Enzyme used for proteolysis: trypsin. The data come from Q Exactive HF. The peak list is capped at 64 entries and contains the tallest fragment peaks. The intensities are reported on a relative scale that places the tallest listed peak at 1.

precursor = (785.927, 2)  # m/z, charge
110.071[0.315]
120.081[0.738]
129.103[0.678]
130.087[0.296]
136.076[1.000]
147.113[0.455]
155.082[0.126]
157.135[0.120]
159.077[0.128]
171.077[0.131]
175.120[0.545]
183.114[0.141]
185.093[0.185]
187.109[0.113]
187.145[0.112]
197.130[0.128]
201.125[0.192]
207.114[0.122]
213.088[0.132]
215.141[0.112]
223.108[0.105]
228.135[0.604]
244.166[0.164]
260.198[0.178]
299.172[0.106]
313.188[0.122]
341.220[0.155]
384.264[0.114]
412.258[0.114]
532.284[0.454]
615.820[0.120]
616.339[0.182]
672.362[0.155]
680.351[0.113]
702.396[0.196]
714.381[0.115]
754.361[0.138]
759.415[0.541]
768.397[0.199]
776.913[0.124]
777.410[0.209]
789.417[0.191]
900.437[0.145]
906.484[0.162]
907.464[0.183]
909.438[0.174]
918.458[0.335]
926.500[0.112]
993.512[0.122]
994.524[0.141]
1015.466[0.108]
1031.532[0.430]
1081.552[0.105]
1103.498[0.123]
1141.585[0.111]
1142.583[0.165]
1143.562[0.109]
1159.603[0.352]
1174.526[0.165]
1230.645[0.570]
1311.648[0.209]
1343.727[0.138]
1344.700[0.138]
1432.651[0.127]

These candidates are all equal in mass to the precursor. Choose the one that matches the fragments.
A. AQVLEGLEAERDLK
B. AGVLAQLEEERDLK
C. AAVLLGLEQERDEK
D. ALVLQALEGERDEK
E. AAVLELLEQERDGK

Candidate B.

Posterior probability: 99%
Peaks accounted for: 147.113 -> y1+, 260.198 -> y2+, 789.417 -> y6+, 918.458 -> y7+, 1031.532 -> y8+, 1159.603 -> y9+, 1230.645 -> y10+, 615.820 -> y10++, 1343.727 -> y11+, 672.362 -> y11++, 228.135 -> b3+, 341.220 -> b4+, 412.258 -> b5+, 1311.648 -> b12+, 129.103 -> y1-H2O+, 130.087 -> y1-NH3+, 900.437 -> y7-H2O+, 1141.585 -> y9-H2O+, 1142.583 -> y9-NH3+, 384.264 -> a5+, 776.913 -> parent-H2O++, 777.410 -> parent-NH3++, 313.188 -> int. LAQ